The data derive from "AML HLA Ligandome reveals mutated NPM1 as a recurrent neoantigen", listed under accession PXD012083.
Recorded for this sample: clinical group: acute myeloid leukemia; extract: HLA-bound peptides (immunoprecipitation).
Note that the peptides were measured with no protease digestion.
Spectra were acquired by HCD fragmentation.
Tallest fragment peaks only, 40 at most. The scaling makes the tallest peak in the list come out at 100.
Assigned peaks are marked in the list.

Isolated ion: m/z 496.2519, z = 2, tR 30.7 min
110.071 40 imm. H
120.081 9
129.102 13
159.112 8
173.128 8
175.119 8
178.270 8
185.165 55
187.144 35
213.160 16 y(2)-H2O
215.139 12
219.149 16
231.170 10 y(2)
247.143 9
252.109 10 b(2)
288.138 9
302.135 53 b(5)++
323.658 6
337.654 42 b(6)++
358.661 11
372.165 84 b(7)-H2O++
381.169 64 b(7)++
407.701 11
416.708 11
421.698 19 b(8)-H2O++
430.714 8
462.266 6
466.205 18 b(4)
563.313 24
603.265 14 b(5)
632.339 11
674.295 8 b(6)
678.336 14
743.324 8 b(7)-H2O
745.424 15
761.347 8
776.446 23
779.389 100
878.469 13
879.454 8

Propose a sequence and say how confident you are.
HNVDHASVL, probability 99%

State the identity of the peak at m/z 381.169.
m/z 381.169 = b(7)++; the first 7 residues (HNVDHAS), charge 2+.

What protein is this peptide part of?
SCL-interrupting locus protein (STIL, Q15468), residues 1020 to 1028.

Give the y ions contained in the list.
y2.

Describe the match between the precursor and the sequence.
The theoretical m/z is 496.2514, which gives an error of +1.0 ppm.